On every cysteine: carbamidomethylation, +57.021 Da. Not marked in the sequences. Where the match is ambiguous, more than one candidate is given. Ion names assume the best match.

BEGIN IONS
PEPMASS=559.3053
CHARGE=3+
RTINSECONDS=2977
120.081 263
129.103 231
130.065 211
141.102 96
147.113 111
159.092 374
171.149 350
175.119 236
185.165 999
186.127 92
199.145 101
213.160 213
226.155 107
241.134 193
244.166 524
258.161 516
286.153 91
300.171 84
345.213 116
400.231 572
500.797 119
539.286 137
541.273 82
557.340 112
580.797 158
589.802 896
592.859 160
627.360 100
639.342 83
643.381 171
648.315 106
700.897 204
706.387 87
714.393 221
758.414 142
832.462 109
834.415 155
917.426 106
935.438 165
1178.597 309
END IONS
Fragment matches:
147.113,y1
244.166,y2
345.213,y3
541.273,y9++
1178.597,y10
589.802,y10++
639.342,y11++
213.160,b2
129.103,y1-H2O
226.155,y2-H2O
580.797,y10-H2O++
185.165,a2
258.161,int(WV-CO)
286.153,int(WV)
300.171,int(IW)
648.315,int(PGNHEL)
159.092,immonium W
What it could be:
1. VIWVPGNHELWTPK, probability 0.99
PTMs: none
Molecular formula: C81H118N20O19
Cleavages seen: 7 of 13
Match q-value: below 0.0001
Protein's organism: Frankia alni
Observed mass: 1674.894 Da
Stretches of unproven order: V1-I2, G6-W11
Probable second peptide in the scan: APLAGEPLTISNIPAGR, charge 3, m/z 559.65; its peaks: y1 175.119, y4 400.231, b6 539.286, y6 627.360, y7 714.393

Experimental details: The specimen is from Frankia alni ACN14a. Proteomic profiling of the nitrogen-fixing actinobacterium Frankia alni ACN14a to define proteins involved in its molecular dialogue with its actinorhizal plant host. Experimental condition: strain: ACN14a. The peptides come from proteins digested with trypsin. Tandem mass spectra were obtained on Q Exactive.